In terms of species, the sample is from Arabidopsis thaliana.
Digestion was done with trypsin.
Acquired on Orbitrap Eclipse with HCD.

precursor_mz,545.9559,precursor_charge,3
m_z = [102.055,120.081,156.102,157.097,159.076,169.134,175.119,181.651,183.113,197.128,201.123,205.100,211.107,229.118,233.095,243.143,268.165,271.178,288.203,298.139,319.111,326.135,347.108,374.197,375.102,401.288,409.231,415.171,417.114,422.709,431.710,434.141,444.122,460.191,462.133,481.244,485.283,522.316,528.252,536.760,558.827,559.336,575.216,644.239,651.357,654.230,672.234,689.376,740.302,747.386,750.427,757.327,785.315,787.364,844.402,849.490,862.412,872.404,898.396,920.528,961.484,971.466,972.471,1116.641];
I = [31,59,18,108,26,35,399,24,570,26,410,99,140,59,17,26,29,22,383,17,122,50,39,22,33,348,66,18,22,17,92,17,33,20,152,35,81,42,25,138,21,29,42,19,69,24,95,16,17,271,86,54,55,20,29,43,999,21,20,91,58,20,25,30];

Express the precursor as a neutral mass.
1634.846 Da, i.e. (m/z − 1.00728) × 3.

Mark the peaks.
175.119 (y1), 205.100 (a2), 920.528 (y8), 750.427 (y6), 651.357 (y5), 409.231 (y3), 849.490 (y7), 522.316 (y4), 102.055 (imm. E), 1116.641 (y10), 558.827 (y10^2+), 787.364 (b8), 233.095 (b2)

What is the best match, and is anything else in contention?
  TMSAEPVAVVELPHR | 0.99

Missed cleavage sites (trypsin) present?
It has none.